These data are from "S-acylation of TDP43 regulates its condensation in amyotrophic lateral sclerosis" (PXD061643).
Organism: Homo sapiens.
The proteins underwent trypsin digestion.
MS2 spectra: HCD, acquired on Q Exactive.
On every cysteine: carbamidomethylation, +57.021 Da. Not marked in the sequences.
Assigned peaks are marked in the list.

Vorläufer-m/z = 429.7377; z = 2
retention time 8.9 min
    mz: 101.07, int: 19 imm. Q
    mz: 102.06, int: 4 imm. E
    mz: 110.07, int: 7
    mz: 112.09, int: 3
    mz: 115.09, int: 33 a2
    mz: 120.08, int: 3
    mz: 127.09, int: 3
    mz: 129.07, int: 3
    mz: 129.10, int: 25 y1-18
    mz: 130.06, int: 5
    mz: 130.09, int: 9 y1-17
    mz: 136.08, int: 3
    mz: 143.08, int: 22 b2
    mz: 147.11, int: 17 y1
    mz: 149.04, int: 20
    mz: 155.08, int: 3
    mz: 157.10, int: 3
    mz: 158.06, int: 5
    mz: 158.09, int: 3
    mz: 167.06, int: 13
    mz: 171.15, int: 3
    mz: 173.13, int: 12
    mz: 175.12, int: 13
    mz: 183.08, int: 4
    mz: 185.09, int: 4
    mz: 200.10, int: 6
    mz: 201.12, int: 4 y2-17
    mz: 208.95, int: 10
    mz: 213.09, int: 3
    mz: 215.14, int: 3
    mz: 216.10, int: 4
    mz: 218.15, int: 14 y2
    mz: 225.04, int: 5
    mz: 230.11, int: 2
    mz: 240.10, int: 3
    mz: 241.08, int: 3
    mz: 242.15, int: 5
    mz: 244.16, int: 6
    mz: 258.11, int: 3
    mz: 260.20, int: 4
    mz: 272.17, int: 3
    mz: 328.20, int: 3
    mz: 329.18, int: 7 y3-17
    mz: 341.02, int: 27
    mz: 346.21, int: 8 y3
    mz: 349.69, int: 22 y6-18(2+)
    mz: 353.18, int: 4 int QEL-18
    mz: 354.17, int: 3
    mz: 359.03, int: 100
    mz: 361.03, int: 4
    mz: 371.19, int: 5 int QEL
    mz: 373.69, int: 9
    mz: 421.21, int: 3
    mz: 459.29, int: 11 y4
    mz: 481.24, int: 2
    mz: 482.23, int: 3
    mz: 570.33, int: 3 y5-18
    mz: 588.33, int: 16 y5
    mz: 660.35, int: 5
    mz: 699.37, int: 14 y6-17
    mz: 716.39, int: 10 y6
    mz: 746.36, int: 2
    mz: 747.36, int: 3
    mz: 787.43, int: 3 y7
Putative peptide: AAQELQAK
Confidence in the match: very high, 99%
Mods: none | Monoisotopic mass: 857.4607 Da | Cleavages seen: 7 of 7 | Source protein: Splicing factor 3B subunit 2 (SF3B2, Q13435) | Position in protein: 28-35 | Stretches of unproven order: none